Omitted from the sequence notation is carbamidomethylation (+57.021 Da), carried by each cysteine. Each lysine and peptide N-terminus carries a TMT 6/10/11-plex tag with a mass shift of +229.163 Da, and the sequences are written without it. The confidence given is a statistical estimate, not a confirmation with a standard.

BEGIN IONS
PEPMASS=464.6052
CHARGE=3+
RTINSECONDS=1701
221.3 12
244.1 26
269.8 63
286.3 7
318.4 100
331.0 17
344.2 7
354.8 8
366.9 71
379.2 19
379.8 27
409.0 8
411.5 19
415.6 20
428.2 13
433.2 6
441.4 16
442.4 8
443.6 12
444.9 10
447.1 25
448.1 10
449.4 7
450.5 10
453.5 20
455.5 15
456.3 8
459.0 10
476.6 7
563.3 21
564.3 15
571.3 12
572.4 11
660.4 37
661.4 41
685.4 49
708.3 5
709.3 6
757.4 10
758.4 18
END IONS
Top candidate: GGPPPPPPPPPR - 0.99
Modifications: only the fixed ones
Explained intensity: 52%
Bond coverage: 6 of 11
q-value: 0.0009
Protein match: Protein ENL (MLLT1, Q03111)
Protein's organism: Homo sapiens
Measured neutral mass: 1390.794 Da
Order not fixed by the main ion series: G1-G2, P8-R12
Interpreted peaks: 318.4: b5++ | 366.9: b6++ | 269.8: b4++ | 660.4: y6 | 563.3: y5 | 415.6: b7++ | 379.2: y7++ | 331.0: y6++ | 441.4: b3 | 428.2: y8++ | 459.0: parent-H2O+++ | 757.4: y7 | 449.4: y4-NH3 | 344.2: b2 | 476.6: y9++

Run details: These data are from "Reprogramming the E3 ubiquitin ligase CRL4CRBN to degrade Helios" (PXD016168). The sample comes from Homo sapiens. Conditions of this sample: run type: fraction series; strain: Jurkat; material: cells; health: T-cell acute lymphoblastic leukemia cell line; time: 4 hours; tmt channels: vehicle (DMSO) x3, ALV1 1 µM, ALV2 1 µM; fraction: 10. Digested with trypsin. Spectra from Orbitrap Fusion Lumos, fragmentation method CID. Fragment masses are of low resolution, good to about 0.5 m/z.